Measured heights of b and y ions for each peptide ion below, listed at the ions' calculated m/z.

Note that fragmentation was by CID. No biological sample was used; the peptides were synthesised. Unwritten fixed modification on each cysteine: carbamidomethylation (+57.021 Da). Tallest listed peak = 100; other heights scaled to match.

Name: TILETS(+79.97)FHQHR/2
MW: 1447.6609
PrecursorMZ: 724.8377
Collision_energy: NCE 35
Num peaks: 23
215.14 6 b2
312.18 35 y2
328.22 18 b3
440.24 36 y3
446.18 3 y6++
457.27 20 b4
496.71 13 y7++
558.31 14 b5
561.23 16 y8++
569.25 100 b9++
577.30 66 y4
617.77 95 y9++
637.78 3 b10++
674.31 6 y10++
725.31 3 b6
872.38 3 b7
891.36 25 y6
992.41 30 y7
1009.44 18 b8
1121.45 2 y8
1137.50 26 b9
1234.54 6 y9
1274.56 17 b10

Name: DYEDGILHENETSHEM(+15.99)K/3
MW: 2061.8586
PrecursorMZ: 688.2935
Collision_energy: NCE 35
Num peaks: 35
279.10 17 b2
280.63 1 y4++
294.15 7 y2
374.67 3 y6++
408.14 7 b3
423.19 4 y3
439.19 1 y7++
496.21 5 y8++
523.17 11 b4
536.73 2 b9++
560.25 10 y4
580.19 6 b5
593.75 4 b10++
629.26 30 y10++
647.28 10 y5
658.28 7 b11++
693.27 1 b6
708.80 2 b12++
742.35 10 y12++
748.33 8 y6
752.32 2 b13++
770.86 51 y13++
806.36 11 b7
820.84 7 b14++
828.37 57 y14++
877.37 3 y7
885.37 17 b15++
892.89 100 y15++
943.42 3 b8
958.88 7 b16++
974.42 3 y16++
991.41 4 y8
1072.46 3 b9
1120.46 4 y9
1257.52 1 y10

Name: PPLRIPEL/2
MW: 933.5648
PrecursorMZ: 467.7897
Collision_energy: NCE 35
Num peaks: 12
195.11 2 b2
289.19 2 b5++
308.20 2 b3
337.72 3 b6++
358.20 14 y3
402.24 41 b7++
419.26 100 y7++
577.38 14 b5
627.38 3 y5
740.47 11 y6
803.48 6 b7
837.52 45 y7

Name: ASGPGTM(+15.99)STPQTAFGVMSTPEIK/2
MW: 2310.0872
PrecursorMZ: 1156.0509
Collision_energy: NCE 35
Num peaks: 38
389.24 2 y3
486.29 28 y4
587.34 7 y5
590.31 2 y11++
618.26 2 b7
640.83 7 y12++
674.37 16 y6
704.86 5 y13++
705.29 5 b8
803.91 6 y15++
805.41 38 y7
806.33 19 b9
847.43 6 y16++
903.39 3 b10
904.48 12 y8
920.94 7 y17++
961.50 31 y9
971.47 6 y18++
999.98 6 y19++
1031.45 5 b11
1048.51 43 y20++
1077.02 64 y21++
1108.57 32 y10
1120.53 8 y22++
1132.49 11 b12
1179.61 14 y11
1203.53 2 b13
1280.66 12 y12
1350.60 8 b14
1408.71 4 y13
1505.77 100 y14
1506.69 48 b16
1606.81 15 y15
1637.73 11 b17
1693.85 17 y16
1724.76 4 b18
1825.81 9 b19
1840.88 4 y17